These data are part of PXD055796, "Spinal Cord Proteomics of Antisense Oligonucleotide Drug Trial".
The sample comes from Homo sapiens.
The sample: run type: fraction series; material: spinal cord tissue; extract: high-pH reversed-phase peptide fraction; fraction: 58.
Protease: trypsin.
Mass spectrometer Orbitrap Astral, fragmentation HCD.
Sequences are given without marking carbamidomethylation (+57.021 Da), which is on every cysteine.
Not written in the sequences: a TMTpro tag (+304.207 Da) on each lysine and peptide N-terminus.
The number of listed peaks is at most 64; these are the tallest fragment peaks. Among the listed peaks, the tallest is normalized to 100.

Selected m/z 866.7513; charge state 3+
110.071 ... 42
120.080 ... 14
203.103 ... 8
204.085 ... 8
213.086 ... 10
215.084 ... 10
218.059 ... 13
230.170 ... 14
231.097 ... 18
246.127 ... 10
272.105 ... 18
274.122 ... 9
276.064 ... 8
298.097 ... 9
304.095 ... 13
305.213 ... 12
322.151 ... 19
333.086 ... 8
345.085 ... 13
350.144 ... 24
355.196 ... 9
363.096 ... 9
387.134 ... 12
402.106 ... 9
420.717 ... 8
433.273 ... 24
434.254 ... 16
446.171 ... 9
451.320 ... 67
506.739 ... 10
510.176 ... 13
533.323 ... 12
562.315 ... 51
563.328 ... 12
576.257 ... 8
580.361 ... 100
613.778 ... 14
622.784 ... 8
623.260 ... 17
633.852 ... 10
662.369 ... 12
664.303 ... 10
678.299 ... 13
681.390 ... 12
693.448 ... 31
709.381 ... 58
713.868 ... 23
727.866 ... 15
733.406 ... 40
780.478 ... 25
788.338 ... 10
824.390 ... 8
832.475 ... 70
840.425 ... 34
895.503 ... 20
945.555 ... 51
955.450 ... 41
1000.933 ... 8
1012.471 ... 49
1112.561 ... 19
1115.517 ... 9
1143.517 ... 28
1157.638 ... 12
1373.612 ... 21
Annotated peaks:
120.080,imm. F
203.103,int(TE-CO)
213.086,int(TE-H2O)
218.059,int(GC)
231.097,int(TE)
276.064,int(CD)
304.095,int(MDG)
305.213,cleaved tag
333.086,int(GCD)
345.085,int(CDS-H2O)
363.096,int(CDS)
433.273,b1
446.171,int(LGCD)
451.320,y1
562.315,b2
580.361,y2
681.390,a3
693.448,y3
709.381,b3
780.478,y4
840.425,b4
895.503,y5
955.450,b5
1012.471,b6
1112.561,y7
1115.517,a7
1143.517,b7
1373.612,b9
Peptide candidates:
* QEFMDGMTELGCDSIEK | 0.99
Modifications: only the fixed ones | Molecular formula: C97[13C]14H178N22[15N]4O38S3 | Precursor mass error: +0.5 ppm | Matched intensity: 55% | Backbone bonds with an ion: 14 of 16 | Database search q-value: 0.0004 | Taxon: Homo sapiens | Observed mass: 2597.232 Da